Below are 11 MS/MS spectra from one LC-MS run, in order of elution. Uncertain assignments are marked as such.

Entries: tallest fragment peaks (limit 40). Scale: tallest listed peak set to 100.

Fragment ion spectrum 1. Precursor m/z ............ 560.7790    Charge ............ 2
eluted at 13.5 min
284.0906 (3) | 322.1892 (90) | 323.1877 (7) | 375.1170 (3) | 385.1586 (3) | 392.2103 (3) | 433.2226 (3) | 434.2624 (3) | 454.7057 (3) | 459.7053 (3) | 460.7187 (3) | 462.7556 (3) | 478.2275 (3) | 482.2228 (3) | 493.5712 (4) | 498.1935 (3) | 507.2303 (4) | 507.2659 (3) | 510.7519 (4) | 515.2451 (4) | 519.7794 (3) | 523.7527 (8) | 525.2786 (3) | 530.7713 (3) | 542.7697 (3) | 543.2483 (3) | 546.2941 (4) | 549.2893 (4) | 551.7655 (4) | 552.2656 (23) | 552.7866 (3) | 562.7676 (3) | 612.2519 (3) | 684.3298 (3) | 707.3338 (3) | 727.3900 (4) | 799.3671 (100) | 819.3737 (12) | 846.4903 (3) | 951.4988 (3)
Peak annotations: no assignments
Possible sequences: unidentified

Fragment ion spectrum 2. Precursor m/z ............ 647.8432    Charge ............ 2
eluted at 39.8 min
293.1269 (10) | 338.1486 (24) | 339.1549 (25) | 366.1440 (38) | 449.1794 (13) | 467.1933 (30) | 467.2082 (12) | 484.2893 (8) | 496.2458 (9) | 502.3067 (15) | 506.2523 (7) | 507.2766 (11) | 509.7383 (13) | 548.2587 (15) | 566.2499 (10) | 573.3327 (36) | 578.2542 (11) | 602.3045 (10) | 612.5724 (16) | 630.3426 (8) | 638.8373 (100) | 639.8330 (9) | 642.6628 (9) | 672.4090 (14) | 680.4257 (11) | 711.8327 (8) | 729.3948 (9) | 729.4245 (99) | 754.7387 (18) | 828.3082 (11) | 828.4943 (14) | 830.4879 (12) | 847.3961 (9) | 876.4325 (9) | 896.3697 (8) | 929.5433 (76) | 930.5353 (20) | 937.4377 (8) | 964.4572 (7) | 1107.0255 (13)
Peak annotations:
502.3067: y5
573.3327: y6 +A
672.4090: y7 +V
729.4245: y8 +G
828.4943: y9 +V
929.5433: y10 +T
366.1440: b2 +W(+15.99)Y
467.1933: b3 +T
566.2499: b4 +V
964.4572: b9
449.1794: b3-H2O
548.2587: b4-H2O
338.1486: a2
638.8373: precursor-H2O++
Possible sequences:
#1 W(+15.99)YTVGVAGNAIK [0.75]

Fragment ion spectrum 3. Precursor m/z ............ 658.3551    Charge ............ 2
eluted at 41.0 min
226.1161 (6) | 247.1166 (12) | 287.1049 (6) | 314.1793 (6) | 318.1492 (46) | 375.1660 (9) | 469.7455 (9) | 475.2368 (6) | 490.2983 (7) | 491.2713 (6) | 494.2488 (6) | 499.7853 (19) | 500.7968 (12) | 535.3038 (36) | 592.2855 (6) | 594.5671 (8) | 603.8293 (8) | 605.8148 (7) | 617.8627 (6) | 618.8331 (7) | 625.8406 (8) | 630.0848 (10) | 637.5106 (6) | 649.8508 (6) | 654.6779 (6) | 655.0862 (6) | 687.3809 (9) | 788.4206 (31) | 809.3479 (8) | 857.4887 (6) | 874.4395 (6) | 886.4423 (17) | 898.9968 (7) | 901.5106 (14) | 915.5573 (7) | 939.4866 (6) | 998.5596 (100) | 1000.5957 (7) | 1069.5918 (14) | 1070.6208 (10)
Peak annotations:
687.3809: y7
788.4206: y8 +T
901.5106: y9 +I
998.5596: y10 +P
499.7853: y10++
1069.5918: y11 +A
535.3038: y11++
318.1492: b3 +M(+15.99)VA
491.2713: y10-NH3++
649.8508: precursor-NH3++
Possible sequences:
#1 M(+15.99)VAPITGGDIGIR [0.90]
Error: -0.7 ppm; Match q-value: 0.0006

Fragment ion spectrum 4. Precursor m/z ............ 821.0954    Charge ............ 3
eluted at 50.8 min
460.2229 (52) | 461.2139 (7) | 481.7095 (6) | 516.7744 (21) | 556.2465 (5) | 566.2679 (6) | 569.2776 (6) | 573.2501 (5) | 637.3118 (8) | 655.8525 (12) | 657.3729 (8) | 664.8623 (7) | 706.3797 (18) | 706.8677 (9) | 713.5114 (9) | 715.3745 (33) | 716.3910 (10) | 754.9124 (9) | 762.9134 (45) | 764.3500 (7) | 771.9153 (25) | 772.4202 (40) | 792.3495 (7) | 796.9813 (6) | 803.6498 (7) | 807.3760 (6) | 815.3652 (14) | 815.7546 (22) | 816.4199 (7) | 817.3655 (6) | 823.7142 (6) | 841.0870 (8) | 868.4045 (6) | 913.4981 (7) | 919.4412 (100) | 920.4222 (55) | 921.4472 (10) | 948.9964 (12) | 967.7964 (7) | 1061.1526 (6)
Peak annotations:
566.2679: y4
637.3118: y5 +A
919.4412: y8 +PNA
460.2229: y8++
516.7744: y9++ +L
664.8623: b12++
715.3745: b13++ +T
771.9153: b14++ +L
655.8525: b12-H2O++
706.3797: b13-H2O++
706.8677: b13-NH3++
762.9134: b14-H2O++
772.4202: b14++ isotope
Possible sequences:
#1 IN(+0.98)LTTNKVDLSQTLPNAAYNNR [0.15]
#2 INLTTNKVDLSQ(+0.98)TLPNAAYNNR [0.15]
#3 INLTTN(+0.98)KVDLSQTLPNAAYNNR [0.05]
These differ only in where the modification sits.

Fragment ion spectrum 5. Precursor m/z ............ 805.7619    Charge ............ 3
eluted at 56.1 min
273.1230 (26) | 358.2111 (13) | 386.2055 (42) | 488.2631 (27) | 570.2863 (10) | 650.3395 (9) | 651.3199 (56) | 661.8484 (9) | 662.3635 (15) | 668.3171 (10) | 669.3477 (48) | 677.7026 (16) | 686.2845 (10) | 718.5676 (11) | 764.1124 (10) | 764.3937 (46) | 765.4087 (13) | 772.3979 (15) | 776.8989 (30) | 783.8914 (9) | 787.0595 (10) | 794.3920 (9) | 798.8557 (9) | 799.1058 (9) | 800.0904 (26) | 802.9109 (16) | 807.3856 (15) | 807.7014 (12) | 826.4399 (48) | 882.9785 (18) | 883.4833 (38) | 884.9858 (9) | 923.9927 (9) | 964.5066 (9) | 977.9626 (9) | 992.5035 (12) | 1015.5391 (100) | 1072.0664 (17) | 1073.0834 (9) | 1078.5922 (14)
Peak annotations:
488.2631: y4
651.3199: y5 +Y
764.3937: y6 +L
992.5035: y8 +EV
669.3477: y11++ +PFT
1015.5391: y18++
1072.0664: y19++ +L
273.1230: b3 +SGQ
386.2055: b4 +L
570.2863: b6 +PS
1078.5922: b11
661.8484: b13++ +PF
776.8989: b15++ +TE
826.4399: b16++ +V
882.9785: b17++ +L
964.5066: b18++ +Y
800.0904: precursor-NH3+++
Possible sequences:
#1 SGQLPSPSKPVPFTEVLYNAQR [0.90]
Error: +1.8 ppm; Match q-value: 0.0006

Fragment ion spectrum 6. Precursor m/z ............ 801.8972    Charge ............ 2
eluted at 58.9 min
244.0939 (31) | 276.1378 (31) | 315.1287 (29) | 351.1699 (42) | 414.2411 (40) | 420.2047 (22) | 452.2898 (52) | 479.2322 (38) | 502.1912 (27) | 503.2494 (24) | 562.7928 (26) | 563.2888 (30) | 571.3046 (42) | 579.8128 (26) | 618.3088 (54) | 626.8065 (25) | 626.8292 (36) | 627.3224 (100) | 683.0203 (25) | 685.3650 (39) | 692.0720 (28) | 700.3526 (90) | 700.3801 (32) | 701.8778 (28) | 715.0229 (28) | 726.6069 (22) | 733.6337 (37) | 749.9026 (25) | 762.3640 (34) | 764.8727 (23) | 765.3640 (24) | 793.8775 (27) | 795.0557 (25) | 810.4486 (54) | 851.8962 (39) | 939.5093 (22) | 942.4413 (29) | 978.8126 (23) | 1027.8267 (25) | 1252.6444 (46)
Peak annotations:
351.1699: y3 +FQG
479.2322: y4 +Q
452.2898: b4
810.4486: b7 +PNF
1252.6444: b11
Possible sequences:
#1 IPLQPNFQADQFQG [0.80]

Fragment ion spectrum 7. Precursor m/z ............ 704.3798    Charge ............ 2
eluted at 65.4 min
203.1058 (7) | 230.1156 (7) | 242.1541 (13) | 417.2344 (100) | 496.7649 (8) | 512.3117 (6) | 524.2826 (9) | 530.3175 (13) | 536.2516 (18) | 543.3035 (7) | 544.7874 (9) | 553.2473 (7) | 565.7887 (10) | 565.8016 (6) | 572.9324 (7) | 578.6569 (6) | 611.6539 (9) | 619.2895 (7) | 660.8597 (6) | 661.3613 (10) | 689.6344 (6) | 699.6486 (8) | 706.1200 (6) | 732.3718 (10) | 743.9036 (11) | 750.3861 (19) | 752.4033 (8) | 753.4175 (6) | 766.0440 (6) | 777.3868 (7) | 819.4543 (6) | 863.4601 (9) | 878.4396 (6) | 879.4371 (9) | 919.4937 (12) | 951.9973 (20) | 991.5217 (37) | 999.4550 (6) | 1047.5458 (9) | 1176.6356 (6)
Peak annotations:
417.2344: y4
530.3175: y5 +L
777.3868: b6
878.4396: b7 +T
991.5217: b8 +L
512.3117: y5-H2O
230.1156: int QT
536.2516: int QPYF
750.3861: int PYFQTL
Possible sequences:
#1 LQPYFQTLPVTT [0.90]
Error: +0.3 ppm; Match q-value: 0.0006

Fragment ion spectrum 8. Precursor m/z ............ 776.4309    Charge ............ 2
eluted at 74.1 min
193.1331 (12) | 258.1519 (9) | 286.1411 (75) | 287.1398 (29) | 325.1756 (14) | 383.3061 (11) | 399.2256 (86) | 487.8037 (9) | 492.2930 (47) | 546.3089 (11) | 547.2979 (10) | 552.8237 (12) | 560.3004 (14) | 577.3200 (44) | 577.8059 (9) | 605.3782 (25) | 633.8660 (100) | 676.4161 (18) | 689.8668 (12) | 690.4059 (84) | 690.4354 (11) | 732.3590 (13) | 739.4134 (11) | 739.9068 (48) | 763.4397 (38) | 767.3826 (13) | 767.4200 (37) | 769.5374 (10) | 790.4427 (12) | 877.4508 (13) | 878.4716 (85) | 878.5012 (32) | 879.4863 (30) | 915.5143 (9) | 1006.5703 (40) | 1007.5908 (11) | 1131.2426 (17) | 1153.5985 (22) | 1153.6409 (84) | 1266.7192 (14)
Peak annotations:
492.2930: y4
605.3782: y5 +L
676.4161: y6 +A
763.4397: y7 +S
878.4716: y8 +D
1006.5703: y9 +K
1153.6409: y10 +F
577.3200: y10++
1266.7192: y11 +L
633.8660: y11++
690.4059: y12++ +L
286.1411: b2 +(+57.02)-DL
399.2256: b3 +L
767.4200: precursor-H2O++
Possible sequences:
#1 (+57.02)-DLLFKDSALGFLR [0.85]
Error: +1.0 ppm; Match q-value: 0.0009

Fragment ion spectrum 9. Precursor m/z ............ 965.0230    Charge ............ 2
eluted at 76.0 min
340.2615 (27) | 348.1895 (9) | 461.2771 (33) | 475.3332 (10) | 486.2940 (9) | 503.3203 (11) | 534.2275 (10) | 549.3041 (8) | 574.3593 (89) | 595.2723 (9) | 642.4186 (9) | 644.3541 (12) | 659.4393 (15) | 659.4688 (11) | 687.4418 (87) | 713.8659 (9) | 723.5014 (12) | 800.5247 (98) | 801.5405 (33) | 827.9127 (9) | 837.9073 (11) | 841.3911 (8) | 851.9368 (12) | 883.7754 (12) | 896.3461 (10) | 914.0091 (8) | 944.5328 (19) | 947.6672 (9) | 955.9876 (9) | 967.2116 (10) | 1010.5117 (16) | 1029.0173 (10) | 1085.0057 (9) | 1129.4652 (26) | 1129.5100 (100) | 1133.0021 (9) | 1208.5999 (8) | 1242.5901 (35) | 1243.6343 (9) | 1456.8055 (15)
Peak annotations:
1129.5100: y11
1242.5901: y12 +L
713.8659: y14++ +AI
851.9368: y16++ +IY
340.2615: b3 +LLI
503.3203: b4 +Y
574.3593: b5 +A
687.4418: b6 +I
800.5247: b7 +L
348.1895: int IYA
461.2771: int LIYA
Possible sequences:
#1 LLIYAILPDGEVVGDS(+27.99)AR [0.30]

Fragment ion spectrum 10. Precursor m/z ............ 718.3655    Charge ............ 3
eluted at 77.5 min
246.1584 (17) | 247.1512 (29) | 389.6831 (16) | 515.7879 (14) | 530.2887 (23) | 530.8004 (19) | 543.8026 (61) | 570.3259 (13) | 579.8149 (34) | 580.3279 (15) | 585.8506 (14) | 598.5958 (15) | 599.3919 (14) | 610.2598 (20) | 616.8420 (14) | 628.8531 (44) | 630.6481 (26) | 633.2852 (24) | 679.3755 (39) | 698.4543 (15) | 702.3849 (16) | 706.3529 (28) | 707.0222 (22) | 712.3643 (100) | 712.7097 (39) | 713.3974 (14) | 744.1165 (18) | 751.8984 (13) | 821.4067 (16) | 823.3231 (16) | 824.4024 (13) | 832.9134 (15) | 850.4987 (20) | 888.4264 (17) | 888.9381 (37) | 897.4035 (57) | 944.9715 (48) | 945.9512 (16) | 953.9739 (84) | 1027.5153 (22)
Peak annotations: no assignments
Possible sequences: no confident match

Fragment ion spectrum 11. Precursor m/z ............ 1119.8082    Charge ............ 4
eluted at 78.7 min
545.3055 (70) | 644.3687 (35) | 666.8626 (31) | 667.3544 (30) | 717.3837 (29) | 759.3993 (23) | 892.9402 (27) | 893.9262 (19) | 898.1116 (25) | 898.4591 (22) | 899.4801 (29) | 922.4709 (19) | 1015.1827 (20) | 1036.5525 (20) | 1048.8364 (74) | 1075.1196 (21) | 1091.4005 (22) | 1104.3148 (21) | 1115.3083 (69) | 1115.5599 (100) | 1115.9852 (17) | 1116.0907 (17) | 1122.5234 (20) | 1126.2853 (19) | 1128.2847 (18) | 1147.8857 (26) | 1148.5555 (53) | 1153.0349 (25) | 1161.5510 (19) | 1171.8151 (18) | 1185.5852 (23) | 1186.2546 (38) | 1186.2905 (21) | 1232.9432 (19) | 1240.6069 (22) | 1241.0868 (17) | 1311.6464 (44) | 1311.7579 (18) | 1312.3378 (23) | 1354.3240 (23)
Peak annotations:
545.3055: y4
644.3687: y5 +V
759.3993: y6 +D
922.4709: y7 +Y
666.8626: y11++
717.3837: y12++ +T
892.9402: y15++ +GM(+31.99)M
1240.6069: y32+++
898.1116: b24+++
1048.8364: b28+++
1147.8857: b31+++ +PTV
1185.5852: b32+++ +L
1115.3083: precursor-H2O++++
1115.5599: precursor-NH3++++
Possible sequences:
#1 TTIGRDLM(+15.99)DDLKSELSGNFEQVILGM(+31.99)MTPTVLYDVQELR [0.15]
#2 TTIGRDLM(+15.99)DDLKSELSGNFEQVILGMM(+31.99)TPTVLYDVQELR [0.10]
These differ only in where the modification sits.

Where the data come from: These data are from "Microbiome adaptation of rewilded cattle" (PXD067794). Biological source: Bos taurus. Conditions of this sample: material: feces; setting: rewilded free-ranging herd, forest and coastal foraging; extract: microbial cell protein, in-gel tryptic digest. The digesting enzyme was trypsin. The mass spectrometer used for acquisition was timsTOF Pro.